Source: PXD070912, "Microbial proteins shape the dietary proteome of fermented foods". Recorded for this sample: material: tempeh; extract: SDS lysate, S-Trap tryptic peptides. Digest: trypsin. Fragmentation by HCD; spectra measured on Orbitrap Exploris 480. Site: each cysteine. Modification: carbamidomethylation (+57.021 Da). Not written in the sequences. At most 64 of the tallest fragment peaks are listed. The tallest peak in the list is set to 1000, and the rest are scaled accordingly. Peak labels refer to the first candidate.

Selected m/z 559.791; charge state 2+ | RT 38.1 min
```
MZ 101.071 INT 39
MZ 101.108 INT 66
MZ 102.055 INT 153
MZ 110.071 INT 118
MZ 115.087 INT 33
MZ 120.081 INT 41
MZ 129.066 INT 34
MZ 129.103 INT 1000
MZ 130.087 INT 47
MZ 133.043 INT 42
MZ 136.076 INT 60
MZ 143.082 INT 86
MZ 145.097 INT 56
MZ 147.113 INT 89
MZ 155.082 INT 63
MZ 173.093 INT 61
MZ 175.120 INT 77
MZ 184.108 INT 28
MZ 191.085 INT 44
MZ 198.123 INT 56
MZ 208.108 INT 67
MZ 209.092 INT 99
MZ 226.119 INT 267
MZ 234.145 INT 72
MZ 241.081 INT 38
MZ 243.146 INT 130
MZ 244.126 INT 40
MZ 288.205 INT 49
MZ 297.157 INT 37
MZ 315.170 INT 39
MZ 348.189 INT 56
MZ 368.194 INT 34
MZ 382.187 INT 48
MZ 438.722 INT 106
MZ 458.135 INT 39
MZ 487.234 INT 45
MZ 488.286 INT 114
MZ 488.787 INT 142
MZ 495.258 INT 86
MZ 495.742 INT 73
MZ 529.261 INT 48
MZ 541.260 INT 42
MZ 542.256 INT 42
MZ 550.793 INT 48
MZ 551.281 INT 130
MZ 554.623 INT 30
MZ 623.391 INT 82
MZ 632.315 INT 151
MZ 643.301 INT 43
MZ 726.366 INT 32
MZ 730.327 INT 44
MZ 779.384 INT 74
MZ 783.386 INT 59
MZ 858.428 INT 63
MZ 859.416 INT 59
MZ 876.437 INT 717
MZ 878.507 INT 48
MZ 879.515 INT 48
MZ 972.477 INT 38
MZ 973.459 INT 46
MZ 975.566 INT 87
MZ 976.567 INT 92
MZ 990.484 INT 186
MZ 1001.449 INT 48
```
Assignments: 147.113 = y1 +K, 234.145 = y2 +S, 348.189 = y3 +N, 495.258 = y4 +F, 632.315 = y5 +H, 779.384 = y6 +F, 876.437 = y7 +P, 438.722 = y7^2, 990.484 = y8 +N, 495.742 = y8^2, 243.146 = b2 +KN, 972.477 = b8, 129.103 = y1-H2O, 130.087 = y1-NH3, 858.428 = y7-H2O, 859.416 = y7-NH3, 973.459 = y8-NH3, 487.234 = y8-NH3^2, 226.119 = b2-NH3, 101.108 = a1, 551.281 = precursor-NH3^2, 382.187 = internal PFH, 643.301 = internal PFHFN, 730.327 = internal PFHFNS, 110.071 = H immonium, 120.081 = F immonium
Candidate sequences: {"KNPFHFNSK": "99%"}
PTMs: none
Chemical formula: C52H75N15O13
Calculated monoisotopic mass: 1117.5669 Da
Share of listed intensity explained: 63%
Cleavages seen: 8 of 8
Precursor neutral mass: 1117.567 Da